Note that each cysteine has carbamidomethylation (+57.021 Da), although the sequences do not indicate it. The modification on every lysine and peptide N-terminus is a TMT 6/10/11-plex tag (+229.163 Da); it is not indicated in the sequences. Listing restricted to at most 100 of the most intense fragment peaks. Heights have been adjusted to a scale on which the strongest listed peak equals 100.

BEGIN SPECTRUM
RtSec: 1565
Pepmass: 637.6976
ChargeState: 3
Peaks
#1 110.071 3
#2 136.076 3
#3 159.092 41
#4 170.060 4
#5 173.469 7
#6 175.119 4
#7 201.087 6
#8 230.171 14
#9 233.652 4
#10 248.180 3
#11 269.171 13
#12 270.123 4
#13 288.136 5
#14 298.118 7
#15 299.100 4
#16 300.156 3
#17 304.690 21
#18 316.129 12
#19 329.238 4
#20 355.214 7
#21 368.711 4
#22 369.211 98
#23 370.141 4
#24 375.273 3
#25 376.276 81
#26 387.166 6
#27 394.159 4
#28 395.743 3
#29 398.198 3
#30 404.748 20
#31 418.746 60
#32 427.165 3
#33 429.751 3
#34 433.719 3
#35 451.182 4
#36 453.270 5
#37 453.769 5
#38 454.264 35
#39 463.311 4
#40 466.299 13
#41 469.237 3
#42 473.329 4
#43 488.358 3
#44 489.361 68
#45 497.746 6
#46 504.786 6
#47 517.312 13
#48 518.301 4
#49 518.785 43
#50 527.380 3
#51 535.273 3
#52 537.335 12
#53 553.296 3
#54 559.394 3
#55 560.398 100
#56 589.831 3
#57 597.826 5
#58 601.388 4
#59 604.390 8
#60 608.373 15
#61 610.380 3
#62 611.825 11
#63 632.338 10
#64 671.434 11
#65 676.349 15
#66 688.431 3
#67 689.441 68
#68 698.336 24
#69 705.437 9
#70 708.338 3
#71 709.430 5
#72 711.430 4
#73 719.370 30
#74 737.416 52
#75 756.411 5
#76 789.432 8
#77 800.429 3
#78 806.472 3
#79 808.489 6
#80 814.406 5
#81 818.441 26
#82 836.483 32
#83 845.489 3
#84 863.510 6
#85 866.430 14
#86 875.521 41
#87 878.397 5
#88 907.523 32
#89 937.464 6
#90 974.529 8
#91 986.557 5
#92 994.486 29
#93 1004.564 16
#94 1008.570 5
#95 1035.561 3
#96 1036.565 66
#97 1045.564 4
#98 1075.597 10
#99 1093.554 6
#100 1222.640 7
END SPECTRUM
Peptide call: VHAAEVAEWEALK [0.99]
PTMs: only the fixed ones; Mass error: +2.2 ppm; Share of listed intensity explained: 73%; Backbone bonds with an ion: 12 of 12; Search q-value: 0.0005; Protein: SAP domain-containing protein (CHLRE_15g635650v5, A0A0M5MUP5); Protein's organism: Chlamydomonas reinhardtii; Neutral mass: 1910.071 Da; Stretches of unproven order: none
Peak identities: 376.276 y1, 489.361 y2, 560.398 y3, 689.441 y4, 875.521 y5, 1004.564 y6, 1075.597 y7, 329.238 b1, 466.299 b2, 233.652 b2 2+, 537.335 b3, 269.171 b3 2+, 608.373 b4, 304.690 b4 2+, 737.416 b5, 369.211 b5 2+, 836.483 b6, 418.746 b6 2+, 907.523 b7, 454.264 b7 2+, 1036.565 b8, 518.785 b8 2+, 1222.640 b9, 611.825 b9 2+, 676.349 b10 2+, 671.434 y4-H2O, 429.751 y5-NH3 2+, 986.557 y6-H2O, 808.489 a6, 1008.570 a8, 201.087 int. AE, 288.136 int. EW-CO, 298.118 int. EW-H2O, 300.156 int. AEV, 316.129 int. EW, 387.166 int. AEW, 110.071 immonium H, 159.092 immonium W, 230.171 whole tag

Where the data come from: The origin of the sample is Chlamydomonas reinhardtii. Cells grown in TAP or nitrogen-free TAP under continuous light at 25 °C; extracellular vesicles isolated from culture medium and proteins analysed by LC-MS/MS on an Orbitrap Fusion. Experimental condition: material: extracellular vesicles from culture medium. Digestion of the proteins employed trypsin. Acquired on Orbitrap Fusion with HCD.